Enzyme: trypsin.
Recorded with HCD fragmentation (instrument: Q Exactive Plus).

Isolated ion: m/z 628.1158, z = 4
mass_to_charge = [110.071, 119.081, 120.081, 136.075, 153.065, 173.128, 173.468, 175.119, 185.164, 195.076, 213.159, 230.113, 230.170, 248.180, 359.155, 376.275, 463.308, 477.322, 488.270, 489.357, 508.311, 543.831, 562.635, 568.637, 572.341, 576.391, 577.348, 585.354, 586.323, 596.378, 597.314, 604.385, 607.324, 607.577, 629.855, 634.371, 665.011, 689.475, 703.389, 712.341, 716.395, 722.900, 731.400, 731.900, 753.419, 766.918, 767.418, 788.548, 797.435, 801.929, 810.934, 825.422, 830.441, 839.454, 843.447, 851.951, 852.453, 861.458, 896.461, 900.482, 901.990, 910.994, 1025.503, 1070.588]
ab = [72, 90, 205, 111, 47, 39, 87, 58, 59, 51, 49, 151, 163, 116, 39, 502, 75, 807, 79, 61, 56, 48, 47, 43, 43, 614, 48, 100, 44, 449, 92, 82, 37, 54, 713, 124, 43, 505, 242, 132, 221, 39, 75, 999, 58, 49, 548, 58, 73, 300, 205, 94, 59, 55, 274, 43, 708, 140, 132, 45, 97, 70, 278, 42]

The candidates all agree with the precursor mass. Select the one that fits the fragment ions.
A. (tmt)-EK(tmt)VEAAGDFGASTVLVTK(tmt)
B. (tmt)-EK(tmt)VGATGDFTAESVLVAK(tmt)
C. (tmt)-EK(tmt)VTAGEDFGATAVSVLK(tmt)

The answer is A. The b and y ions that match come to 15 for A, 1 for B and 3 for C.

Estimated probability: 99%
Ions assigned: {"y1 +K(tmt)": 376.275, "y2 +T": 477.322, "y3 +V": 576.391, "y4 +L": 689.475, "y5 +V": 788.548, "b5 2+": 508.311, "b6 2+ +A": 543.831, "b7 2+ +G": 572.341, "b8 2+ +D": 629.855, "b9 2+ +F": 703.389, "b10 2+ +G": 731.900, "b11 2+ +A": 767.418, "b12 2+ +S": 810.934, "b13 2+ +T": 861.458, "b14 2+ +V": 910.994, "y15-NH3 2+": 839.454, "b10-H2O 2+": 722.900, "b12-H2O 2+": 801.929, "b13-H2O 2+": 852.453, "b14-H2O 2+": 901.990, "VL-CO internal": 185.164, "VL internal": 213.159, "imm. F": 120.081, "tag ion": 230.170}